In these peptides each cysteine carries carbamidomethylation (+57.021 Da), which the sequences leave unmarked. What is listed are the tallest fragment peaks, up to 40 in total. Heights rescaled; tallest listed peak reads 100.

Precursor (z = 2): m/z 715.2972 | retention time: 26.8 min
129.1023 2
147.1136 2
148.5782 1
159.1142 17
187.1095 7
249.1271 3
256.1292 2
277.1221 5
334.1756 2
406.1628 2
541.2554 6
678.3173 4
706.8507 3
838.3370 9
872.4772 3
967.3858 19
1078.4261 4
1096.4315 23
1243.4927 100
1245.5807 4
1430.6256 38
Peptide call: SVFEECHSCFK (confidence 99%)
Elemental formula: C61H88N16O20S2 | Mass error: -0.3 ppm | Intensity explained: 80% | Bonds covered: 7 of 10 | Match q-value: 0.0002 | Protein: Cytokine-like nuclear factor N-PAC (Ndf, Q8T079) | Protein positions: 457-467 | Taxon: Drosophila melanogaster | Observed mass: 1428.580 Da
Fragment assignments:
129.1023 2 y1-H2O
147.1136 2 y1
148.5782 1 ?
159.1142 17 a2
187.1095 7 b2
249.1271 3 int(FE-CO)
256.1292 2 ?
277.1221 5 int(FE)
334.1756 2 b3
406.1628 2 int(FEE)
541.2554 6 y4
678.3173 4 y5
706.8507 3 ?
838.3370 9 y6
872.4772 3 ?
967.3858 19 y7
1078.4261 4 y8-H2O
1096.4315 23 y8
1243.4927 100 y9
1245.5807 4 ?
1430.6256 38 ?

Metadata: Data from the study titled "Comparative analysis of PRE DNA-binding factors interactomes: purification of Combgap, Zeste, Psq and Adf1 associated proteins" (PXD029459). The biological material was derived from Drosophila melanogaster. Sample details: strain: S2 cells; material: nuclear extract; extract: immunoprecipitation eluate. Enzymatic digestion was performed using trypsin. These spectra were measured on Orbitrap Fusion Lumos.